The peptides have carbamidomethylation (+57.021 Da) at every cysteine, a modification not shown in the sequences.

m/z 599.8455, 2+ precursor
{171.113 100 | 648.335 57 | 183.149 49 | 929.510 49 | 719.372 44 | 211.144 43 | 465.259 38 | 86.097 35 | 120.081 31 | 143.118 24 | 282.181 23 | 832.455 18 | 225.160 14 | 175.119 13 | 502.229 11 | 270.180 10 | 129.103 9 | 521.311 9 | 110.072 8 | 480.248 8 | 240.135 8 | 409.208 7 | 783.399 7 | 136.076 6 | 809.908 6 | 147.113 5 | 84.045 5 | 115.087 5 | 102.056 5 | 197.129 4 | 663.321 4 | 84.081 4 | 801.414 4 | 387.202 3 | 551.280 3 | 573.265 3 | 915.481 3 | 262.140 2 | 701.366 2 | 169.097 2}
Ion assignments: y1 147.113, y2 262.140, y3 409.208, y4 480.248, y5 551.280, y6 648.335, y7 719.372, y8 832.455, y9 929.510, y9++ 465.259, b2 171.113, b3 270.180, y1-H2O 129.103, y7-H2O 701.366, a2 143.118, int(AP) 169.097, int(PL-CO) 183.149, int(VP) 197.129, int(PL) 211.144, int(APA) 240.135, int(PLA) 282.181, int(PAAF) 387.202, int(PAAFD) 502.229, int(PLAPAA) 521.311, imm K-NH3 84.081, imm L/I 86.097, imm F 120.081
Peptide candidates:
1. VAVPLAPAAFDK | 0.99
PTMs: none
Formula: C57H91N13O15
Monoisotopic mass: 1197.6758 Da
Precursor error: +0.6 ppm
Intensity explained: 88%
Bond coverage: 10 of 11
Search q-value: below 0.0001
Taxon: Caulobacter vibrioides
Order not shown by the fragments: V1-A2

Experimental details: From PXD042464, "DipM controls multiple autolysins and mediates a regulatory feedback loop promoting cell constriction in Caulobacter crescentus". Sample species: Caulobacter vibrioides. Conditions of this sample: strain: NA1000 derivative; material: cells; extract: anti-FLAG co-immunoprecipitation after formaldehyde crosslinking. Protease used: trypsin. Spectra were recorded on Q Exactive Plus using HCD fragmentation.